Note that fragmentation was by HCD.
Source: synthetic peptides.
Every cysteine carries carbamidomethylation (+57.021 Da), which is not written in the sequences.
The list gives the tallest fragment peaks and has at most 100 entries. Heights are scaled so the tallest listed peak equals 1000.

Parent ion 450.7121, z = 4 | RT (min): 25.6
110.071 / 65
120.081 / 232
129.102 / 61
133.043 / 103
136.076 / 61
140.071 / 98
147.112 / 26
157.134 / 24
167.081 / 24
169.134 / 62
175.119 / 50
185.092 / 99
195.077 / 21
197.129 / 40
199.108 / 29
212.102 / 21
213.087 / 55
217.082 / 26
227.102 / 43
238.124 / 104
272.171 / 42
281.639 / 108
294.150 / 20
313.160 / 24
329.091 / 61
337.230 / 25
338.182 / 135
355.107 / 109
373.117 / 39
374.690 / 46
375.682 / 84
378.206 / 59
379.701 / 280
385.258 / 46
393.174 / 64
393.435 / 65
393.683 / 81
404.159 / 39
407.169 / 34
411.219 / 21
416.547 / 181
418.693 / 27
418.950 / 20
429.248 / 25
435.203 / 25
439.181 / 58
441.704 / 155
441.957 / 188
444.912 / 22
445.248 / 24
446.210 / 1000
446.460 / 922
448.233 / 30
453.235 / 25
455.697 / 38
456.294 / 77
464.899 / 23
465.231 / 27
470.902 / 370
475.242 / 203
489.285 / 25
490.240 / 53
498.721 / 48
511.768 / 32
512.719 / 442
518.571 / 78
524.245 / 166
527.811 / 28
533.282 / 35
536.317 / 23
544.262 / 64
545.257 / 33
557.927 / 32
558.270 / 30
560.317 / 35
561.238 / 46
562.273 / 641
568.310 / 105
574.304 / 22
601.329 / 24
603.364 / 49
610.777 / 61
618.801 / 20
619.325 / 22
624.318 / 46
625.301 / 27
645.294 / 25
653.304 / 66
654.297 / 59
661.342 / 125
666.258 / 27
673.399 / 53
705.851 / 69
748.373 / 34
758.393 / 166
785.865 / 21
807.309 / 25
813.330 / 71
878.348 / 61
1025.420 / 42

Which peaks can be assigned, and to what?
175.119 is y1, 338.182 is y2, 475.242 is y3, 238.124 is y3++, 562.273 is y4, 281.639 is y4++, 661.342 is y5, 758.393 is y6, 379.701 is y6++, 453.235 is y7++, 378.206 is y9+++, 624.318 is y10++, 416.547 is y10+++, 705.851 is y11++, 470.902 is y11+++, 785.865 is y12++, 524.245 is y12+++, 393.435 is y12++++, 557.927 is y13+++, 544.262 is y4-H2O, 212.102 is b2-H2O, 213.087 is b2-NH3, 373.117 is b3-NH3, 807.309 is b6-NH3, 404.159 is b6-NH3++, 878.348 is b7-NH3, 439.181 is b7-H2O++, 1025.420 is b8-NH3, 512.719 is b8-H2O++, 610.777 is b10-H2O++, 654.297 is b11-H2O++, 446.210 is prec-H2O++++, 446.460 is prec-NH3++++, 169.134 is internal PV-CO, 197.129 is internal PV, 490.240 is internal DRAF, 110.071 is Imm-H, 120.081 is Imm-F, 133.043 is Imm-C(cam), 136.076 is Imm-Y, 393.683 is y12++++ 13C

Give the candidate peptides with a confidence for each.
QTCYDRAFPVSHYR, probability 99%